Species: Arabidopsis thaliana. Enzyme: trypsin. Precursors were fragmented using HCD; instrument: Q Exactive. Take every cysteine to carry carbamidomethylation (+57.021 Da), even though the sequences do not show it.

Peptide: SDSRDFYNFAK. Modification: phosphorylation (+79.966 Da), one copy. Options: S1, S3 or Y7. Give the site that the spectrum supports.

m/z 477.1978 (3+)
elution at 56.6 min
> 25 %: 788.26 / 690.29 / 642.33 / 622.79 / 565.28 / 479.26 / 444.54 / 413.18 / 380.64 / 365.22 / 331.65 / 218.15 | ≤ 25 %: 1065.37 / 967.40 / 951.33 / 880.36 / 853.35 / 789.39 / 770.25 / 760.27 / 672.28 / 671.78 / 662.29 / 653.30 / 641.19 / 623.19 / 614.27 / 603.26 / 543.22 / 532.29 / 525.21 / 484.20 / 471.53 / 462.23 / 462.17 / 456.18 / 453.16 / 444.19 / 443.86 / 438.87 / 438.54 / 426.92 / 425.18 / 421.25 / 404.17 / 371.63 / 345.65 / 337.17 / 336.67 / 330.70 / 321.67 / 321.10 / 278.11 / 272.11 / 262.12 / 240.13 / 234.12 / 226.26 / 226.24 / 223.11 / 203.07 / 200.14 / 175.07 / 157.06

b(2) at 203.07, y(9)(2+) at 614.27 and y(10)(2+) at 671.78 can be explained by S3 but not by S1. b(5) at 641.19, y(5) at 642.33 and b(6) at 788.26 can be explained by S3 but not by Y7. Result: site S3, SDS(+79.97)RDFYNFAK.

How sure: almost certain
Annotated peaks:
m/z 218.15: y(2)
m/z 365.22: y(3)
m/z 479.26: y(4)
m/z 240.13: y(4)(2+)
m/z 642.33: y(5)
m/z 321.67: y(5)(2+)
m/z 789.39: y(6)
m/z 614.27: y(9)(2+)
m/z 671.78: y(10)(2+)
m/z 203.07: b(2)
m/z 641.19: b(5)
m/z 321.10: b(5)(2+)
m/z 788.26: b(6)
m/z 951.33: b(7)
m/z 1065.37: b(8)
m/z 200.14: y(2)-H2O
m/z 462.23: y(4)-NH3
m/z 565.28: y(9)-H3PO4(2+)
m/z 622.79: y(10)-H3PO4(2+)
m/z 543.22: b(5)-H3PO4
m/z 272.11: b(5)-H3PO4(2+)
m/z 690.29: b(6)-H3PO4
m/z 770.25: b(6)-H2O
m/z 345.65: b(6)-H3PO4(2+)
m/z 853.35: b(7)-H3PO4
m/z 967.40: b(8)-H3PO4
m/z 484.20: b(8)-H3PO4(2+)
m/z 175.07: a(2)
m/z 760.27: a(6)
m/z 444.54: parent-H3PO4(3+)
m/z 471.53: parent-NH3(3+)
m/z 234.12: internal NF-CO
m/z 262.12: internal NF
m/z 278.11: internal YN
m/z 425.18: internal FYN